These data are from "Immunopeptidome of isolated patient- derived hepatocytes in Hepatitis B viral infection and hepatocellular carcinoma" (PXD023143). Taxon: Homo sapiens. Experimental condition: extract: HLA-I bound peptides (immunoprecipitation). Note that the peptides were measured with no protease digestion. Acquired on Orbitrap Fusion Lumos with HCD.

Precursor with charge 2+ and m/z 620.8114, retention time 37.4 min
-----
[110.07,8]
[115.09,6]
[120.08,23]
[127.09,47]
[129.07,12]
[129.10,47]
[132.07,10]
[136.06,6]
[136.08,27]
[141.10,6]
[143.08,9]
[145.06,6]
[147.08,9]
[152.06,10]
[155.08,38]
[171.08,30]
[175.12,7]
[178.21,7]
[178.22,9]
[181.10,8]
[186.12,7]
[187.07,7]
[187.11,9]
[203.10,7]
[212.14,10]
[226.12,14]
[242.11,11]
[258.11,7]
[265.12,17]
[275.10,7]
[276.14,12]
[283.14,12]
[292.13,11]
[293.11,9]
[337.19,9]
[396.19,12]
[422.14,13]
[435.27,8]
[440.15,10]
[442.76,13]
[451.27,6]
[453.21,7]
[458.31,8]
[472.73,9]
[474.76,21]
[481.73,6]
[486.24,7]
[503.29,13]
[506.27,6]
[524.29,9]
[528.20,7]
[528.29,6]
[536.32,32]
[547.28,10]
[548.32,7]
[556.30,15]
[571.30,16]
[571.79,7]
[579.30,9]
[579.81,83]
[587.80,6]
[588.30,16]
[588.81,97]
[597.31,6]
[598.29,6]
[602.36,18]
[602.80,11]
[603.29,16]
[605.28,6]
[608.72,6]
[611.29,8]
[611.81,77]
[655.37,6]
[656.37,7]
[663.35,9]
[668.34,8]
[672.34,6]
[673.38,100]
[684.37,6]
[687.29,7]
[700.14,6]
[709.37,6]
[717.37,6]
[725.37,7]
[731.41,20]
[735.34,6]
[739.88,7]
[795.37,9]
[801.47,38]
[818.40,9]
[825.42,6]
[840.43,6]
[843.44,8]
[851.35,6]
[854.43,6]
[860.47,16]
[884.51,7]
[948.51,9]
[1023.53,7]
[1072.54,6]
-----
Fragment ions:
| m/z | ion |
|---|---|
| 110.07 | imm H |
| 120.08 | imm F |
| 136.08 | imm Y |
| 265.12 | a2 |
| 275.10 | b2-H2O |
| 293.11 | b2 |
| 337.19 | y5 2+ |
| 422.14 | b3-H2O |
| 435.27 | y3 |
| 440.15 | b3 |
| 442.76 | y7-CH4SO 2+ |
| 472.73 | b7-H2O 2+ |
| 474.76 | y7 2+ |
| 481.73 | b7 2+ |
| 524.29 | y8-CH4SO 2+ |
| 536.32 | y4 |
| 547.28 | y8-H2O 2+ |
| 556.30 | y8 2+ |
| 588.81 | parent-CH4SO 2+ |
| 611.81 | parent-H2O 2+ |
| 655.37 | y5-H2O |
| 673.38 | y5 |
| 687.29 | b5-H2O |
| 801.47 | y6 |
| 884.51 | y7-CH4SO |
| 948.51 | y7 |
Peptide candidates:
#1 EYM[Oxidation]KHTRLF: confident
Calculated monoisotopic mass: 1239.6070 Da; Precursor error: +1.0 ppm; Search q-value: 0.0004; Organism: Homo sapiens; Precursor neutral mass: 1239.608 Da; Residues the ladder does not order: L8-F9